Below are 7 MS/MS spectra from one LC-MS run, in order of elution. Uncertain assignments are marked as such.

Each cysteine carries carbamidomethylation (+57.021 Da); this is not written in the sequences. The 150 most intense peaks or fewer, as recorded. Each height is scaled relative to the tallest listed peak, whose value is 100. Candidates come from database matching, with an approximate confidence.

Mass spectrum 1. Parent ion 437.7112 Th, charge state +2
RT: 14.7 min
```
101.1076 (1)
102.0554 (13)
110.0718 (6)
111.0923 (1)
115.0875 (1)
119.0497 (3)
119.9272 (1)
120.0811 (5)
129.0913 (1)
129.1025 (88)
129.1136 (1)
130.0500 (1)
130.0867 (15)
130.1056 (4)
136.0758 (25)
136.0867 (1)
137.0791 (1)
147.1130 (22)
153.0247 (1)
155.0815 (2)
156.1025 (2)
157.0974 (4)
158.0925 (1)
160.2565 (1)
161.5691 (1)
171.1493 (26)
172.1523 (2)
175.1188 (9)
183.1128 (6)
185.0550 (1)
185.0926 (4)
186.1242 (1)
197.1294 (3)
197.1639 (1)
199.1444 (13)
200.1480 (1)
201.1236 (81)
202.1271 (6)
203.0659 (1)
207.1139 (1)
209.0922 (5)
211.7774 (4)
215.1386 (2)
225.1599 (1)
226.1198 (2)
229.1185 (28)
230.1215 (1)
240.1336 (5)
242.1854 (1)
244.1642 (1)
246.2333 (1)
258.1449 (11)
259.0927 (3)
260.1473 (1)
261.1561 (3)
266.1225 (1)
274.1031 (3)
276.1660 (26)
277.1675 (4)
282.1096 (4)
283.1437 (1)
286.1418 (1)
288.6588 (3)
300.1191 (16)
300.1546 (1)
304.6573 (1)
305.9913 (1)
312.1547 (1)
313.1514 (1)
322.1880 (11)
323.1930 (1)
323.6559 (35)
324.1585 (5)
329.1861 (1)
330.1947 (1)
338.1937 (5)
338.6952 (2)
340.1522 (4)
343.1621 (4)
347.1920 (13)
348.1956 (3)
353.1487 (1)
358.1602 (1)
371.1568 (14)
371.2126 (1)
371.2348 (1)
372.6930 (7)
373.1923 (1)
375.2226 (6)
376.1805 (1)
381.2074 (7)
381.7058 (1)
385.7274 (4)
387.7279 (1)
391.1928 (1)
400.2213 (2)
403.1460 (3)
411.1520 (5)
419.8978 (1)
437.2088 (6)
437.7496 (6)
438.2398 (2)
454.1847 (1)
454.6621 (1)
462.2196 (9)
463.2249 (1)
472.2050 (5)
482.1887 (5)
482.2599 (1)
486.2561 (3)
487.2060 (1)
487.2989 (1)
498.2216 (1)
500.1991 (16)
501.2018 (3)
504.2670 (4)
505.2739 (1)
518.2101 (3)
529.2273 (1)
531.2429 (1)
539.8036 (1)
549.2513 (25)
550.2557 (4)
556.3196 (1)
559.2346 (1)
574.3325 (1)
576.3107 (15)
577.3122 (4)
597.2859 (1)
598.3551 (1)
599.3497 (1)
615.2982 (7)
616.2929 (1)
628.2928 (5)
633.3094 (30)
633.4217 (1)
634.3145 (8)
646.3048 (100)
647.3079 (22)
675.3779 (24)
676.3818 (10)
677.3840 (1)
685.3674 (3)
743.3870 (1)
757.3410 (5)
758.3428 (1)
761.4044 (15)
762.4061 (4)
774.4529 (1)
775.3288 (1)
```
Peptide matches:
1) VEPSDAEK - 0.85
2) something else - 0.15
Mods: none; Chemical formula: C36H59N9O16; Species: Clostridioides difficile
Matched peaks:
- 101.1076: immonium K
- 102.0554: immonium E
- 129.1025: y1-H2O
- 130.0867: y1-NH3
- 147.1130: y1
- 157.0974: int(PS-CO)
- 185.0550: int(SD-H2O)
- 185.0926: int(PS)
- 201.1236: a2
- 202.1271: a2 isotope
- 203.0659: int(SD)
- 229.1185: b2
- 230.1215: b2 isotope
- 258.1449: y2-H2O
- 266.1225: y5-H2O 2+
- 274.1031: int(SDA)
- 282.1096: int(PSD-H2O)
- 300.1191: int(PSD)
- 323.6559: y6 2+
- 324.1585: y6 2+ isotope
- 329.1861: y3-H2O
- 347.1920: y3
- 348.1956: y3 isotope
- 371.1568: int(PSDA)
- 403.1460: int(SDAE)
- 462.2196: y4
- 463.2249: y4 isotope
- 500.1991: int(PSDAE)
- 501.2018: int(PSDAE) isotope
- 531.2429: y5-H2O
- 549.2513: y5
- 550.2557: y5 isotope
- 628.2928: y6-H2O
- 646.3048: y6
- 647.3079: y6 isotope
- 757.3410: y7-H2O
- 758.3428: y7-H2O isotope

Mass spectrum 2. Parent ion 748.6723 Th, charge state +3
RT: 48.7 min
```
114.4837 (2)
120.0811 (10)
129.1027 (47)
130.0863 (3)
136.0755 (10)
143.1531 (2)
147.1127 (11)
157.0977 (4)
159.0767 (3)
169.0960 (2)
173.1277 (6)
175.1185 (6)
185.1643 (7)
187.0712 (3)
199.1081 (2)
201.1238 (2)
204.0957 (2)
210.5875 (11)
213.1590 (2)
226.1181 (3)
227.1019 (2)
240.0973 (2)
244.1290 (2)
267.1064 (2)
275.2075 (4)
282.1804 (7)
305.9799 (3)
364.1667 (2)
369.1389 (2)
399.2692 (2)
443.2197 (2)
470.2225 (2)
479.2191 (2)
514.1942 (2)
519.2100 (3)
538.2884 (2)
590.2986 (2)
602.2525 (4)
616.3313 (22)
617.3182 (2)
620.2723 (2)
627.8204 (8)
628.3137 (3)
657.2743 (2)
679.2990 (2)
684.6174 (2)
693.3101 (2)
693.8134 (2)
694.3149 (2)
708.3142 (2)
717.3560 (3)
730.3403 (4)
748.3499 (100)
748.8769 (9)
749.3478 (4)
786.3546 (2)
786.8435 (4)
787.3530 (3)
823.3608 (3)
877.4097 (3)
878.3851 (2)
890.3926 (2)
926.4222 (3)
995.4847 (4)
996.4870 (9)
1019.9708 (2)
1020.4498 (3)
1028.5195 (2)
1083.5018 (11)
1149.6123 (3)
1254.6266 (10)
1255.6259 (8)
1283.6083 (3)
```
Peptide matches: no confident match

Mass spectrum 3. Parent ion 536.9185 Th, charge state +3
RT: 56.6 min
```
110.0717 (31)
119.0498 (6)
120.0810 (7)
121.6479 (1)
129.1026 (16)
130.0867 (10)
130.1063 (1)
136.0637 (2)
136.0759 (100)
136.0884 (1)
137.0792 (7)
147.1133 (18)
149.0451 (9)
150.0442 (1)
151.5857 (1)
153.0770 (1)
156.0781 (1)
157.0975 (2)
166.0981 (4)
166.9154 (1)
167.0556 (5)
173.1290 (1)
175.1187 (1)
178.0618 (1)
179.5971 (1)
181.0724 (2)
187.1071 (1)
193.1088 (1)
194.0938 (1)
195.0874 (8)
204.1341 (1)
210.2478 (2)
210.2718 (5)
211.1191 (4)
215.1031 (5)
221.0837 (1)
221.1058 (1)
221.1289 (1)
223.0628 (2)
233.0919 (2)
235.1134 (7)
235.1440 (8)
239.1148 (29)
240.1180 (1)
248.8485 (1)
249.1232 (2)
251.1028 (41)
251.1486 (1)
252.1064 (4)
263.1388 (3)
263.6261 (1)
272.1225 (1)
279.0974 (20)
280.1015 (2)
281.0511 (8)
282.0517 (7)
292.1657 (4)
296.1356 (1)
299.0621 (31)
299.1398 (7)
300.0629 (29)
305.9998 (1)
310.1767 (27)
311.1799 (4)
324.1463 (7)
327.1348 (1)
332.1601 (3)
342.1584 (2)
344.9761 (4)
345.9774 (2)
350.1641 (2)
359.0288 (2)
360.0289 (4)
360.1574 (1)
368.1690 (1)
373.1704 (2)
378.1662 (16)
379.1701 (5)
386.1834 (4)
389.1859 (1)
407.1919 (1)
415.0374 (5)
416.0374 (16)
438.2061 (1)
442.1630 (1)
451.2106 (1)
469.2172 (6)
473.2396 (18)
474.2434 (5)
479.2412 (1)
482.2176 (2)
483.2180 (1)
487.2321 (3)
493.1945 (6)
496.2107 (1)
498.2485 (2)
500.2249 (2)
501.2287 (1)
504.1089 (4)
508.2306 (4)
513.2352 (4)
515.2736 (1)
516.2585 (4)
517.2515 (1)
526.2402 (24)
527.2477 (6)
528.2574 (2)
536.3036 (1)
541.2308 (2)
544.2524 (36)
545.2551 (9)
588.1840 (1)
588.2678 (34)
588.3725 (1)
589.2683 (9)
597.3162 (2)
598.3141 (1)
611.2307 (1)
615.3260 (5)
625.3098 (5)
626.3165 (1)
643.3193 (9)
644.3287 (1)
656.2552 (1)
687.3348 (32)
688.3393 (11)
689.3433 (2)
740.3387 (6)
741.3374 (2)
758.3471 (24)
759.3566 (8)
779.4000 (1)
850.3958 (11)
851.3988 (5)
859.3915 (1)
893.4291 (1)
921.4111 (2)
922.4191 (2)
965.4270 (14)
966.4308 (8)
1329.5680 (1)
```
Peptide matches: unidentified

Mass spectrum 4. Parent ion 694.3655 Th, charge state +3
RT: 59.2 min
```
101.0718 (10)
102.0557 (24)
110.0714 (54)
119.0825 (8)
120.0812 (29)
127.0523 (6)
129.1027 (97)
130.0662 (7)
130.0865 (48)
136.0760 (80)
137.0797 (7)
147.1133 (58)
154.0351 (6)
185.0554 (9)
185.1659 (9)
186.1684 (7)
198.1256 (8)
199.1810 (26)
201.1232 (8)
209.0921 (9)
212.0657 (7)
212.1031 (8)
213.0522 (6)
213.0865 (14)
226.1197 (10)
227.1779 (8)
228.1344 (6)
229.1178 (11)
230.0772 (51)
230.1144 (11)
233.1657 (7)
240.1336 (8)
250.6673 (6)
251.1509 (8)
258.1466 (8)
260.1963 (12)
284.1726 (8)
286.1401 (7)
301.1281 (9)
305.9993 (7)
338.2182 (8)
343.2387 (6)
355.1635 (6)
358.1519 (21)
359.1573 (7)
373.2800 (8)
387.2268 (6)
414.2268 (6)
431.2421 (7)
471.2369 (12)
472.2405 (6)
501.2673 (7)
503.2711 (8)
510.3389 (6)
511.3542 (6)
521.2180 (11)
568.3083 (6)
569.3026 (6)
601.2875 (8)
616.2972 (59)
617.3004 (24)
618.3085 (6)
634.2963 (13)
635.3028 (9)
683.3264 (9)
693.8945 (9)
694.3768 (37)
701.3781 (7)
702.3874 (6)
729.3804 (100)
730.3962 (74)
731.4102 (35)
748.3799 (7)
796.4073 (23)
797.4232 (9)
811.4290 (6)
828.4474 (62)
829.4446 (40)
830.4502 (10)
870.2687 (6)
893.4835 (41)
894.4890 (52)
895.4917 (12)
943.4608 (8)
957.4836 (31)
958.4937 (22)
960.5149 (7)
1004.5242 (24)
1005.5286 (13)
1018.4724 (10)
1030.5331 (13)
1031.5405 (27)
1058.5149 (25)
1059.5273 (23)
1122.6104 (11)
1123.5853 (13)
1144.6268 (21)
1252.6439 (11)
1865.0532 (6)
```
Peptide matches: no confident match

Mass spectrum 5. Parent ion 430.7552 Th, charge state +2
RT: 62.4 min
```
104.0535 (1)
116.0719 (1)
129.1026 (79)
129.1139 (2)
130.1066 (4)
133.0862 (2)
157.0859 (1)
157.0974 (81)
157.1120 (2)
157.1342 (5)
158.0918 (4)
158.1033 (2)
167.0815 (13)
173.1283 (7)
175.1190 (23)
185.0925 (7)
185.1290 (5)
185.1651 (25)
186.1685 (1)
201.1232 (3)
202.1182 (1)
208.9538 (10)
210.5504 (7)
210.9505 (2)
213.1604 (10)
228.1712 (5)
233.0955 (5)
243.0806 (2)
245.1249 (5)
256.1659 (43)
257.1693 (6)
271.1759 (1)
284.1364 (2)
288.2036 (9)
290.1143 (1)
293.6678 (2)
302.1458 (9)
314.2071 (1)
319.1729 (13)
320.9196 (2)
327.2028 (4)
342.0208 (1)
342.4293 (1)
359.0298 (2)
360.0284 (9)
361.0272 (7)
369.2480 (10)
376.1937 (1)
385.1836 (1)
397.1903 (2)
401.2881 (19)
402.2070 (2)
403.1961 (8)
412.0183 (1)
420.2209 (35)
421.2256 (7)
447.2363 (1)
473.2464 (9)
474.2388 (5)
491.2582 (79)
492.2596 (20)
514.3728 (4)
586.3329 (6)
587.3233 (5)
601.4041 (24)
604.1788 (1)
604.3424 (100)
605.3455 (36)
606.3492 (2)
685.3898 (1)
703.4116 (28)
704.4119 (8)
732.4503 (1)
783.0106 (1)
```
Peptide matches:
1) KVMDIVR - 0.60
2) something else - 0.40
Matched peaks:
- 104.0535: immonium M
- 129.1139: immonium R
- 158.0918: y1-NH3
- 175.1190: y1
- 228.1712: b2
- 474.2388: b4
- 587.3233: b5

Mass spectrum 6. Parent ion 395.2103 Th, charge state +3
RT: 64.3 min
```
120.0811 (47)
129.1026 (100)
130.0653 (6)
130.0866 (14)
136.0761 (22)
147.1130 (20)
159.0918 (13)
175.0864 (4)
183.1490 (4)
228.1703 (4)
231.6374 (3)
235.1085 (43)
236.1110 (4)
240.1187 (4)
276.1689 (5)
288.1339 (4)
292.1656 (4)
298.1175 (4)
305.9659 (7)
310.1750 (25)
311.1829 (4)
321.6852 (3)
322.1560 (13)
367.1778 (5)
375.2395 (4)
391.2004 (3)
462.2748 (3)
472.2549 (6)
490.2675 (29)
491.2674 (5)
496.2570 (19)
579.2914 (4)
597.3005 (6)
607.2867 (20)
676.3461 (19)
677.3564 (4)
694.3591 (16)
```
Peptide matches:
1) DFKVPTWYK - 0.98
Mods: none; Chemical formula: C59H82N12O14; Species: Clostridioides difficile
Matched peaks:
- 120.0811: immonium F
- 129.1026: y1-H2O
- 130.0866: y1-NH3
- 136.0761: immonium Y
- 147.1130: y1
- 159.0918: immonium W
- 228.1703: int(KV)
- 235.1085: a2
- 236.1110: a2 isotope
- 240.1187: y3-NH3 2+
- 276.1689: int(FK)
- 288.1339: int(TW)
- 292.1656: y2-H2O
- 310.1750: y2
- 375.2395: int(FKV)
- 391.2004: b3
- 462.2748: a4
- 472.2549: b4-H2O
- 490.2675: b4
- 491.2674: b4 isotope
- 496.2570: y3
- 579.2914: y4-H2O
- 597.3005: y4
- 676.3461: y5-H2O
- 694.3591: y5

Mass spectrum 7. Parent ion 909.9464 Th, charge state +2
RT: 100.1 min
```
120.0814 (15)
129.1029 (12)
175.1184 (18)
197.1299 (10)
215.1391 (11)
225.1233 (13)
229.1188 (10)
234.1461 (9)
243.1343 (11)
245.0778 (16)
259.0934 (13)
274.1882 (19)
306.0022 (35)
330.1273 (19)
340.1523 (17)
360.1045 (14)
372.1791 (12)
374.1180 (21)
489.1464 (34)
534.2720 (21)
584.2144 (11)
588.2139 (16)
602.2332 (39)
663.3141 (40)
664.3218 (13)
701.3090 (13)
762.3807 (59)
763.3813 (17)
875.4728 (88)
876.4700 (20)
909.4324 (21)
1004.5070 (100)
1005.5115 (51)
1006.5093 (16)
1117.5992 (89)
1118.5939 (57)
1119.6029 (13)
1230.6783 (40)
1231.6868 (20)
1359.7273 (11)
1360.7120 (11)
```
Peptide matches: no peptide assigned

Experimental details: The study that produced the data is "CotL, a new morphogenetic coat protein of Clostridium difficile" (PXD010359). The sample under study is from Clostridioides difficile 630. Spore protein pellets in 8 M urea/100 mM NH4HCO3, sonicated, reduced (TCEP), alkylated (iodoacetamide), digested with Lys-C then trypsin, C18 desalted; nLC-1000 coupled to Q Exactive HF, DDA. Sample details: strain: 630; material: spores; extract: total spore proteins, urea 8 M. Enzymatic digestion was performed using trypsin. The peptide ions were fragmented by HCD; the mass spectrometer was Q Exactive HF.